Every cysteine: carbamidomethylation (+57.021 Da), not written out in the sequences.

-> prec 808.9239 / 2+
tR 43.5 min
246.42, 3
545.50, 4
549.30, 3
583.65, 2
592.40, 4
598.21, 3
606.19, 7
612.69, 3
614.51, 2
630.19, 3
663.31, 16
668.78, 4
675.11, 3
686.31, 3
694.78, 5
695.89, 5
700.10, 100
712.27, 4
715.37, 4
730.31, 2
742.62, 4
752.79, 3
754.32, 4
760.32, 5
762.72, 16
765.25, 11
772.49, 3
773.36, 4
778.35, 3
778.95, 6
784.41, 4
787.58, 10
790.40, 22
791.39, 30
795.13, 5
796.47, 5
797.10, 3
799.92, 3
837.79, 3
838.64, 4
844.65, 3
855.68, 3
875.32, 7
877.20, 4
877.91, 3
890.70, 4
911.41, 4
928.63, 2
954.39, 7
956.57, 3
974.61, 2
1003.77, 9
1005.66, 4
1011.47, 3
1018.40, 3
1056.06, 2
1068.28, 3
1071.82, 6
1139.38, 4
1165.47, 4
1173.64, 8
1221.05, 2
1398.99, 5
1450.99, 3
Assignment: AFPQGLQIVGGDASTR
Confidence in the match: confident
Also possible: none found
PTMs: none
Calculated monoisotopic mass: 1615.8318 Da
Precursor error: +0.9 ppm
Matched intensity: 41%
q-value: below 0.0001
Order taken from the database: A1-F2, P3-Q4, G5-L6, D12-R16
Peak labels: {"700.10": "y14^2+", "663.31": "y7", "762.72": "y8", "1003.77": "y10", "1173.64": "y12", "875.32": "y9", "606.19": "y6", "1165.47": "b12-18", "549.30": "y5", "1011.47": "b10", "614.51": "b6"}

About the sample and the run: Species sampled: Verticillium longisporum. Recorded for this sample: strain: Vl43; material: culture supernatant (exoproteome); medium: simulated xylem medium; time: 4 days in test medium after 4 days pre-culture. Digest: trypsin. Acquired on LTQ Orbitrap Velos with CID. The fragment scans are low resolution (about ±0.5 m/z).